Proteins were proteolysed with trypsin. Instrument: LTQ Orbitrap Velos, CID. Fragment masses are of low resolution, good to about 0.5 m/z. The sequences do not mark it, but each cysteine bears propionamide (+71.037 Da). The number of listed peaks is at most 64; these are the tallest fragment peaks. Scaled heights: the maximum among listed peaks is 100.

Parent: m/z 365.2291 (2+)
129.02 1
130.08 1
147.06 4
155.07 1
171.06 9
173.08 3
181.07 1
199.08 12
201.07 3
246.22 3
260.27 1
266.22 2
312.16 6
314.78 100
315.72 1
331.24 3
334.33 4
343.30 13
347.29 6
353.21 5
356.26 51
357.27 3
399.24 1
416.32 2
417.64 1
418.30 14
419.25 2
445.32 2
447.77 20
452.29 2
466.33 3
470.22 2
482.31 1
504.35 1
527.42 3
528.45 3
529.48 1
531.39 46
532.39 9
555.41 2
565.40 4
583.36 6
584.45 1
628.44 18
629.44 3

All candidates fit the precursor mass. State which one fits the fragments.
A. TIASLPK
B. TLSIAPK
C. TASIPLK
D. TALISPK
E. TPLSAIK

Option E, TPLSAIK.

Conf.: 99%
Peak identities: 147.06 is y1 +K; 331.24 is y3 +AI; 418.30 is y4 +S; 531.39 is y5 +L; 266.22 is y5^2+; 628.44 is y6 +P; 314.78 is y6^2+; 199.08 is b2 +TP; 312.16 is b3 +L; 583.36 is b6 +SAI; 565.40 is b6-18; 171.06 is a2; 356.26 is parent-18^2+; 419.25 is y4 isotope; 532.39 is y5 isotope; 584.45 is b6 isotope; 629.44 is y6 isotope